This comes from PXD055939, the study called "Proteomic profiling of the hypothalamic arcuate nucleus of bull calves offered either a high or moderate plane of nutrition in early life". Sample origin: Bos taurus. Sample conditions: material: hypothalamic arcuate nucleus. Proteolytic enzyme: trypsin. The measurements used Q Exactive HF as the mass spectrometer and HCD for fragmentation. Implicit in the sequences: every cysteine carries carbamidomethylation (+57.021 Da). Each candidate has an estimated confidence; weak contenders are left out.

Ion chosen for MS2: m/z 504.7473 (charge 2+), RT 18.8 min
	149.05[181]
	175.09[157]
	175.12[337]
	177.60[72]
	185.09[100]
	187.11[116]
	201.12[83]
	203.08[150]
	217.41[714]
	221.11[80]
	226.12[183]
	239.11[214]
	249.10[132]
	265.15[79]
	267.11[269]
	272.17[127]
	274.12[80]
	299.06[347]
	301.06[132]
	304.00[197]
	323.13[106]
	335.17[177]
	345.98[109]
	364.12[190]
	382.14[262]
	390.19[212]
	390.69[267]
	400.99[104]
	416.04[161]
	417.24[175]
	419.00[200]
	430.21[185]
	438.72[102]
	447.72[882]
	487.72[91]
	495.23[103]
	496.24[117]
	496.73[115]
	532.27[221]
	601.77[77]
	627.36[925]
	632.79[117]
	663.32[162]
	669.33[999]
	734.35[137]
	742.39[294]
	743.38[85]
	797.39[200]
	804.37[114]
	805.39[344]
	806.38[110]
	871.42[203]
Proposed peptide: HEDPLQNR
Reliability: 0.99
Alternative assignments: n/a
Modifications: none; Formula: C41H65N15O15; Calculated monoisotopic mass: 1007.4785 Da; Error: +1.6 ppm; Matched intensity: 26%; Cleavages seen: 4 of 7; From protein: Calpain-5 (CAPN5, F1MQD1); Protein's organism: Bos taurus; Measured neutral mass: 1007.480 Da; Order not fixed by the main ion series: P4-N7
Interpreted peaks: 175.12 y_1, 239.11 a_2, 249.10 b_2-H2O, 267.11 b_2, 364.12 b_3-H2O, 382.14 b_3, 496.24 p-NH3++, 627.36 y_5, 742.39 y_6, 871.42 y_7